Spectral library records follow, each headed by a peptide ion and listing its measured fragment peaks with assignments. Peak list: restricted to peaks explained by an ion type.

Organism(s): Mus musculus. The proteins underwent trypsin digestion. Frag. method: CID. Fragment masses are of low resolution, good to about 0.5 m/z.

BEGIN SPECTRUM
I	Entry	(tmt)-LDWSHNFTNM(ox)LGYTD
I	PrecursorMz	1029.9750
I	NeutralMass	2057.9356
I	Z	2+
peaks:
* 458.36	21 "b2"
* 568.32	4 "y5"
* 644.35	8 "b3"
* 672.93	17 "b9^2+"
* 715.33	4 "y6"
* 731.57	9 "b4"
* 746.41	57 "b10^2+"
* 802.96	59 "b11^2+"
* 829.37	5 "y7"
* 831.46	73 "b12^2+"
* 868.49	22 "b5"
* 869.54	4 "b5 isotope"
* 912.97	100 "b13^2+"
* 930.46	8 "y8"
* 954.55	76 "a6"
* 963.54	46 "b14^2+"
* 982.58	30 "b6"
* 1021.29	26 "parent-H2O^2+"
* 1077.53	6 "y9"
* 1101.63	5 "a7"
* 1129.61	36 "b7"
* 1191.63	7 "y10"
* 1212.63	11 "b8-H2O"
* 1230.66	19 "b8"
* 1328.63	5 "y11"
* 1344.67	20 "b9"
* 1415.62	5 "y12"
* 1491.71	11 "b10"
* 1583.72	6 "y13-H2O"
* 1601.75	16 "y13"
END SPECTRUM
ID confidence: 99%

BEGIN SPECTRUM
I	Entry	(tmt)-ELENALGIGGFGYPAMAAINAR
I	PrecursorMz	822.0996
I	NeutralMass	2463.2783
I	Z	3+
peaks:
* 458.03	21 "y9^2+"
* 473.36	16 "y4"
* 478.93	18 "b7^2+"
* 535.58	20 "b8^2+"
* 544.34	10 "y5"
* 592.55	20 "b10^2+"
* 665.93	38 "b11^2+"
* 694.71	73 "b12^2+"
* 697.44	14 "b4-H2O"
* 776.17	86 "b13^2+"
* 786.44	29 "b5"
* 899.63	25 "b6"
* 900.56	13 "b6 isotope"
* 914.56	100 "y9"
* 915.63	61 "y9 isotope"
* 956.57	14 "b7"
* 957.56	11 "b7 isotope"
* 1069.62	23 "b8"
* 1077.59	17 "y10"
* 1078.64	14 "y10 isotope"
* 1126.57	10 "b9"
* 1134.61	25 "y11"
END SPECTRUM
ID confidence: 99%

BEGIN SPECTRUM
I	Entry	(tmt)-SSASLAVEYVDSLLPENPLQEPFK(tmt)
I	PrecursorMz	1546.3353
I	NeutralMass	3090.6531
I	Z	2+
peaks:
* 620.43	13 "y3"
* 675.39	5 "b5"
* 731.37	2 "y4-H2O"
* 746.44	11 "b6"
* 749.44	5 "y4"
* 845.52	10 "b7"
* 974.56	14 "b8"
* 1087.64	14 "y7"
* 1137.64	12 "b9"
* 1201.65	12 "y8"
* 1236.70	12 "b10"
* 1351.71	29 "b11"
* 1352.66	4 "b11 isotope"
* 1420.72	3 "b12-H2O"
* 1427.77	100 "y10"
* 1428.97	12 "y10 isotope"
* 1522.82	2 "y11-H2O"
* 1551.78	8 "b13"
* 1635.92	2 "y12-H2O"
* 1646.89	2 "b14-H2O"
* 1664.95	85 "b14"
* 1741.01	21 "y13"
* 1856.00	8 "y14"
* 1857.16	2 "y14 isotope"
* 1890.97	3 "b16"
* 1955.14	8 "y15"
END SPECTRUM
ID confidence: 99%

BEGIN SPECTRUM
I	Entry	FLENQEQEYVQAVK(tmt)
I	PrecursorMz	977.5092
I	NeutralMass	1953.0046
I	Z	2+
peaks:
* 376.29	90 "y1"
* 475.43	43 "y2"
* 529.33	3 "y3-NH3"
* 546.45	50 "y3"
* 615.32	5 "b5-NH3"
* 632.32	7 "b5"
* 656.50	8 "y4-H2O"
* 657.50	12 "y4-NH3"
* 674.52	86 "y4"
* 675.35	6 "y4 isotope"
* 743.34	3 "b6-H2O"
* 744.29	6 "b6-NH3"
* 761.36	7 "b6"
* 773.54	55 "y5"
* 774.44	7 "y5 isotope"
* 783.07	11 "y11^2+"
* 847.53	7 "y12^2+"
* 872.50	8 "b7-NH3"
* 889.49	14 "b7"
* 936.66	58 "y6"
* 968.64	10 "parent-H2O^2+"
* 1001.50	14 "b8-NH3"
* 1002.47	4 "b8-NH3 isotope"
* 1018.47	17 "b8"
* 1065.64	39 "y7"
* 1163.58	6 "b9-H2O"
* 1164.54	15 "b9-NH3"
* 1176.67	9 "y8-NH3"
* 1181.58	23 "b9"
* 1193.72	38 "y8"
* 1262.55	9 "b10-H2O"
* 1263.56	20 "b10-NH3"
* 1280.62	50 "b10"
* 1281.68	6 "b10 isotope"
* 1322.74	24 "y9"
* 1390.64	7 "b11-H2O"
* 1391.56	9 "b11-NH3"
* 1408.73	36 "b11"
* 1450.73	9 "y10"
* 1461.70	4 "b12-H2O"
* 1462.70	12 "b12-NH3"
* 1479.72	35 "b12"
* 1480.62	6 "b12 isotope"
* 1560.78	11 "b13-H2O"
* 1561.76	28 "b13-NH3"
* 1564.82	5 "y11"
* 1578.77	100 "b13"
END SPECTRUM
ID confidence: 99%